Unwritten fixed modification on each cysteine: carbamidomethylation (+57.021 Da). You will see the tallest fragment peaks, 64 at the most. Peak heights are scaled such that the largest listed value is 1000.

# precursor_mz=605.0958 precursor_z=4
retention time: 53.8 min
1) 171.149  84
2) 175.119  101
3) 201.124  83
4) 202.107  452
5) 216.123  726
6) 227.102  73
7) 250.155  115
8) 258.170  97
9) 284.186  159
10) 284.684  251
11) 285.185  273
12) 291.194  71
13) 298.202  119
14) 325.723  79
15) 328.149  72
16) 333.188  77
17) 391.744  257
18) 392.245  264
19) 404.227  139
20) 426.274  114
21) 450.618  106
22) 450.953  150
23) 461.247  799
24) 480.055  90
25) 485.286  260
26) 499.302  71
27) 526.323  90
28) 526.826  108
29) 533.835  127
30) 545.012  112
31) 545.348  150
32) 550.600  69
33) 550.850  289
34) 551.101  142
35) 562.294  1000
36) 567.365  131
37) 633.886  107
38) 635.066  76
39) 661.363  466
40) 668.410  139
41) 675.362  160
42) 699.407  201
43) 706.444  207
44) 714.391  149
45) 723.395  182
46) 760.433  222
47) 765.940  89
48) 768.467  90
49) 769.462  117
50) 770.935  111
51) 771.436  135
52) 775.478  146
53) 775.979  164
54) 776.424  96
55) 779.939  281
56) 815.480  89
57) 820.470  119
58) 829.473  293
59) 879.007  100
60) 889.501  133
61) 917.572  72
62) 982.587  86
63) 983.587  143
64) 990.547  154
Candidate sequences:
1) KASTSSITLTKPETIVVVTGATGR, probability 99%
Molecular formula: C104H185N29O36
Bond coverage: 11 of 23
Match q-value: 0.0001
Protein: NAD(P)-binding domain-containing protein (Esi_0120_0054, D7FIH3)
Residues: 569-592
Organism: Ectocarpus siliculosus
Observed mass: 2416.354 Da
Residues the ladder does not order: K1-I7, T8-L9, K11-T14, V18-T19, T22-G23
Labelled peaks:
1) 171.149  84 [unknown]
2) 175.119  101 [y1]
3) 201.124  83 [SI internal]
4) 202.107  452 [unknown]
5) 216.123  726 [unknown]
6) 227.102  73 [PE internal]
7) 250.155  115 [unknown]
8) 258.170  97 [unknown]
9) 284.186  159 [unknown]
10) 284.684  251 [unknown]
11) 285.185  273 [unknown]
12) 291.194  71 [unknown]
13) 298.202  119 [unknown]
14) 325.723  79 [unknown]
15) 328.149  72 [PET internal]
16) 333.188  77 [y3]
17) 391.744  257 [unknown]
18) 392.245  264 [unknown]
19) 404.227  139 [y4]
20) 426.274  114 [unknown]
21) 450.618  106 [unknown]
22) 450.953  150 [unknown]
23) 461.247  799 [y5]
24) 480.055  90 [unknown]
25) 485.286  260 [unknown]
26) 499.302  71 [unknown]
27) 526.323  90 [unknown]
28) 526.826  108 [unknown]
29) 533.835  127 [unknown]
30) 545.012  112 [unknown]
31) 545.348  150 [unknown]
32) 550.600  69 [unknown]
33) 550.850  289 [unknown]
34) 551.101  142 [unknown]
35) 562.294  1000 [unknown]
36) 567.365  131 [unknown]
37) 633.886  107 [unknown]
38) 635.066  76 [unknown]
39) 661.363  466 [y7]
40) 668.410  139 [unknown]
41) 675.362  160 [b7]
42) 699.407  201 [unknown]
43) 706.444  207 [unknown]
44) 714.391  149 [b14-H2O²⁺]
45) 723.395  182 [b14²⁺]
46) 760.433  222 [y8]
47) 765.940  89 [unknown]
48) 768.467  90 [unknown]
49) 769.462  117 [unknown]
50) 770.935  111 [b15-H2O²⁺]
51) 771.436  135 [b15-H2O²⁺ iso1]
52) 775.478  146 [unknown]
53) 775.979  164 [unknown]
54) 776.424  96 [unknown]
55) 779.939  281 [b15²⁺]
56) 815.480  89 [unknown]
57) 820.470  119 [b16-H2O²⁺]
58) 829.473  293 [b16²⁺]
59) 879.007  100 [b17²⁺]
60) 889.501  133 [b9]
61) 917.572  72 [unknown]
62) 982.587  86 [unknown]
63) 983.587  143 [unknown]
64) 990.547  154 [b10]

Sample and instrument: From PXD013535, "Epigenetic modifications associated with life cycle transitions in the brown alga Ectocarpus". The biological source of the sample is Ectocarpus siliculosus. Conditions of this sample: strain: Ec32; material: histones from isolated nuclei; extract: acid-extracted histones, SDS-PAGE gel band, protease digest. Protein cleavage by trypsin. MS/MS on Q Exactive HF-X, fragmentation by HCD.